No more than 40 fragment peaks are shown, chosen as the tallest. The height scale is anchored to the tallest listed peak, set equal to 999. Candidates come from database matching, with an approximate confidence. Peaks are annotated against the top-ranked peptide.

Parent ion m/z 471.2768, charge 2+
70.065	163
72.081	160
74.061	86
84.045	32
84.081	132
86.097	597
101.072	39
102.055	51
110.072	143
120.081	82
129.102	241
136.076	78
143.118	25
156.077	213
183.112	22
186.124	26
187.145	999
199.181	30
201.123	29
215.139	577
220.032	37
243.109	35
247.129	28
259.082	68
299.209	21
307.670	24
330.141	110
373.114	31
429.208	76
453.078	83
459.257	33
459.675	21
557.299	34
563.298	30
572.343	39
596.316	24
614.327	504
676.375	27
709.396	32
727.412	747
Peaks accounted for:
  187.145 a2
  727.412 y7
  86.097 imm(L/I)
  215.139 b2
  614.327 y6
  156.077 y1
  72.081 imm(V)
  110.072 imm(H)
  84.081 imm(K-NH3)
  330.141 y3
  74.061 a1
  429.208 y4
  243.109 y2
  557.299 y5
  709.396 y7-H2O
  186.124 int(GK)
  307.670 y6++
  596.316 y6-H2O
  299.209 int(IGK)
Candidates:
* TLIGKVSSH	99%
PTMs: none | Error: +5.2 ppm | Explained intensity: 79% | Source protein: Protein TANC1 (TANC1, Q9C0D5) | Protein's organism: Homo sapiens | Measured neutral mass: 940.539 Da | Residues whose order the peaks leave open: T1-L2

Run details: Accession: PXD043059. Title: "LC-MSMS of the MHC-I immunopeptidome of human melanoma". Source species: Homo sapiens. Recorded for this sample: extract: MHC class I immunoprecipitated peptides. No digest: the peptides were measured without adding a protease. What were the spectra measured on? orbitrap.